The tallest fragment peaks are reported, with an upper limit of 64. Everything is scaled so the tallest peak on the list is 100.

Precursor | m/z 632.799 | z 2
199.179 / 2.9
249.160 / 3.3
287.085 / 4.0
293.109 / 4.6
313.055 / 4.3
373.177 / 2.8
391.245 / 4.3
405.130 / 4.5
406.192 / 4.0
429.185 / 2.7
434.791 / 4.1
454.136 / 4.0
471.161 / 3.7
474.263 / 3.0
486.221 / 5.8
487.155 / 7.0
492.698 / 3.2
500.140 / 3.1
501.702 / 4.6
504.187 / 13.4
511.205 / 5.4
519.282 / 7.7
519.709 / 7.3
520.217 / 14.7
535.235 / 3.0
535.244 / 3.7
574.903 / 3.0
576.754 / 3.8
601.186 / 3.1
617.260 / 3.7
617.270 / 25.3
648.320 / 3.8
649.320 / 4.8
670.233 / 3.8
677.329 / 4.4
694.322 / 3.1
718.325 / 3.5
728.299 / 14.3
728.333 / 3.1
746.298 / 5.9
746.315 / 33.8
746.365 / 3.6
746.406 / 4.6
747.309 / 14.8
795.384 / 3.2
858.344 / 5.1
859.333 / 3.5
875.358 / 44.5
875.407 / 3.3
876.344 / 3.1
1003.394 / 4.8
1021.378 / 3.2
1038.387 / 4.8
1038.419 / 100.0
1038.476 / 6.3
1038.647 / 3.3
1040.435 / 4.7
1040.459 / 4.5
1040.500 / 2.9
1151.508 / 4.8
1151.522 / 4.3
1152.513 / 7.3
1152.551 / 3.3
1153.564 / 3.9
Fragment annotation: {"199.18": "a2", "471.16": "int. LY(ph)N", "487.16": "y3-NH3", "504.19": "y3", "511.21": "y7-NH3^2+", "519.28": "b4", "519.71": "y7^2+", "535.24": "int. LYEE", "617.27": "y4", "648.32": "b5", "728.30": "y5-H2O", "746.32": "y5", "875.36": "y6", "1021.38": "y7-NH3", "1038.42": "y7", "1151.51": "y8"}
Putative peptide: LLYEELY(ph)NK
Confidence: high
Runners-up: none
Calculated monoisotopic mass: 1263.5788 Da
Explained intensity: 57%
Cleavages seen: 6 of 8
Protein match: Hyaluronan mediated motility receptor (HMMR, O75330)
Location: 581-589

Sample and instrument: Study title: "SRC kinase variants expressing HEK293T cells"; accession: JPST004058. The biological source of the sample is Homo sapiens. Conditions of this sample: strain: HEK293T; material: cell lysate; extract: TiO2 phosphopeptide enrichment. Proteolytic enzyme: trypsin.